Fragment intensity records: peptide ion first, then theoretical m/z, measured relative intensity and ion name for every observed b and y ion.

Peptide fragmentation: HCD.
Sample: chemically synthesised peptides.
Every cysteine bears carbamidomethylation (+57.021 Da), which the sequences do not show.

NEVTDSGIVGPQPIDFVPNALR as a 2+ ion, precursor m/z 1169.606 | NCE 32
175.119	10	y1
244.093	40	b2
288.203	4	y2
343.161	32	b3
359.240	4	y3
444.209	9	b4
559.236	6	b5
570.336	99	y5
646.268	6	b6
669.404	12	y6
683.878	2	y12^2
703.289	17	b7
712.388	2	y13^2
761.922	1	y14^2
915.442	7	b9
931.500	20	y8
972.463	3	b10
1044.584	2	y9
1141.636	41	y10
1269.695	2	y11
1366.748	41	y12
1423.769	100	y13
1522.838	42	y14
1635.922	4	y15
1692.943	7	y16
1779.975	4	y17
1895.002	2	y18
1996.050	3	y19

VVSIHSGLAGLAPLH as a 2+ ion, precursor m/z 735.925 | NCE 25
156.077	100	y1
199.144	9	b2
269.161	8	y2
286.176	11	b3
366.214	62	y3
437.251	19	y4
536.319	17	b5
536.799	33	y11^2
593.341	7	y12^2
607.356	10	y6
623.351	13	b6
636.857	41	y13^2
678.393	6	y7
680.373	6	b7
791.477	6	y8
793.457	6	b8
848.499	12	y9
864.494	11	b9
935.531	22	y10
1034.599	14	b11
1072.590	25	y11
1105.636	49	b12
1315.773	23	b14

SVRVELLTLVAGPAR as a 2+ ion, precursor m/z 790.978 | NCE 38
175.119	100	y1
187.108	33	b2
343.209	50	y3
400.230	22	y4
471.267	22	y5
570.336	25	y6
571.320	33	b5
683.420	18	y7
684.404	14	b6
784.468	59	y8
797.488	14	b7
897.552	49	y9
898.536	33	b8
1010.636	51	y10
1110.688	25	b10
1139.678	60	y11
1238.747	90	y12
1406.837	11	b14

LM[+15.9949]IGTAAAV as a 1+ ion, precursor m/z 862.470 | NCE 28
189.123	3	y2
260.160	5	y3
261.127	100	b2
331.198	3	y4
374.211	33	b3
431.232	24	b4
432.245	5	y5
489.267	9	y6
532.280	22	b5
602.351	41	y7
603.317	46	b6
674.354	52	b7
745.391	35	b8
749.386	3	y8

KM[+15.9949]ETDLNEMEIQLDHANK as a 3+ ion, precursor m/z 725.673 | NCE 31
131.081	7	y2^2
147.113	48	y1
261.156	30	y2
276.138	9	b2
332.193	35	y3
349.185	7	y6^2
405.180	6	b3
413.214	17	y7^2
424.695	11	b7^2
469.252	59	y4
469.756	39	y8^2
489.216	44	b8^2
534.278	13	y9^2
554.736	17	b9^2
584.279	67	y5
599.798	7	y10^2
619.257	22	b10^2
621.255	33	b5
664.319	11	y11^2
675.799	6	b11^2
697.363	81	y6
734.339	37	b6
825.421	100	y7
835.396	11	y14^2
848.382	37	b7
885.920	7	y15^2
938.505	69	y8
950.441	19	y16^2
957.932	7	b16^2
977.424	65	b8
1014.954	13	b17^2
1023.959	24	y17^2
1067.548	57	y9
1108.465	28	b9
1198.589	17	y10
1237.508	48	b10
1350.592	19	b11

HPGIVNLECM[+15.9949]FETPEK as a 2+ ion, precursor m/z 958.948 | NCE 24
147.113	7	y1
235.119	90	b2
373.208	36	y3
405.224	3	b4
474.256	14	y4
860.462	4	b8
890.418	100	y15^2
1057.433	6	y8
1186.475	8	y9
1299.560	3	y10
1413.603	7	y11
1443.640	7	b12
1544.687	11	b13
1625.755	4	y13
1682.776	47	y14

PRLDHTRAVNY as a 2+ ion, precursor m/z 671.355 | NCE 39
182.081	24	y1
254.161	42	b2
296.124	11	y2
310.169	9	b5^2
360.693	5	b6^2
367.245	6	b3
438.744	18	b7^2
474.262	6	b8^2
482.272	100	b4
523.796	10	b9^2
580.818	11	b10^2
619.331	14	b5
622.331	7	y5
622.828	4	y10^2
720.379	5	b6
723.378	11	y6
860.437	66	y7
975.464	11	y8
1088.548	18	y9

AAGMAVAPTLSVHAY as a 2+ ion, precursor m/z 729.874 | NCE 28
143.081	4	b2
182.081	2	y1
200.103	25	b3
253.118	2	y2
331.143	29	b4
390.177	30	y3
402.181	38	b5
444.235	6	y8^2
479.753	2	y9^2
489.246	5	y4
501.249	33	b6
572.286	16	b7
576.278	10	y5
630.326	2	y12^2
689.362	5	y6
790.409	3	y7
887.462	100	y8
958.499	82	y9
1057.568	39	y10
1128.605	31	y11
1316.667	2	y13